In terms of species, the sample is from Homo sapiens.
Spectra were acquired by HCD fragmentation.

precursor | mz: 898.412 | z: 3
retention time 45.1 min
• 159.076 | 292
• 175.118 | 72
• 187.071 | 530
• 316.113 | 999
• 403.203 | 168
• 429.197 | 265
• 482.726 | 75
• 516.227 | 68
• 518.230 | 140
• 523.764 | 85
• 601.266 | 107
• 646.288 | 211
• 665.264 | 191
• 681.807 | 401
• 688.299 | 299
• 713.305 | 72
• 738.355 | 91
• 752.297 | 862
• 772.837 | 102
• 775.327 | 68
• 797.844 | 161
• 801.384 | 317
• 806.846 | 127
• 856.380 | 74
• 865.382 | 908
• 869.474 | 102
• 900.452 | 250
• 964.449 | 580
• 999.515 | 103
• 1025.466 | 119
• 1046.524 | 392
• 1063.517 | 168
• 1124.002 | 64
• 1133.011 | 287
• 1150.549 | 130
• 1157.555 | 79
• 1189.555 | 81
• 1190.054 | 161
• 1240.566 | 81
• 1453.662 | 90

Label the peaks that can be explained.
159.076 is a2, 175.118 is y1, 187.071 is b2, 316.113 is b3, 403.203 is y3, 429.197 is b4, 482.726 is y8++, 516.227 is b5, 518.230 is y4, 601.266 is y5-CH4SO, 665.264 is y5, 688.299 is y6-CH4SO, 713.305 is b13-NH3++, 752.297 is y6, 775.327 is b7, 801.384 is y7-CH4SO, 806.846 is b15-H2O++, 856.380 is b16-H2O++, 865.382 is y7, 900.452 is y8-CH4SO, 964.449 is y8, 999.515 is y9-CH4SO, 1025.466 is y18++, 1063.517 is y9, 1124.002 is y20-H2O++, 1133.011 is y20++, 1150.549 is y10, 1157.555 is y21-CH4SO++, 1189.555 is y21++, 1190.054 is y21++ 13C, 1240.566 is b11, 1453.662 is y13

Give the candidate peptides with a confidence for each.
DAELSQMQTHVSDTSVVLSM(ox)DNNR
Posterior probability: 99%

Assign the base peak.
The peak at m/z 316.113 comes from b3, that is, the first 3 residues (DAE), charge 1+.

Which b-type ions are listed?
b2, b3, b4, b5, b7 and b11.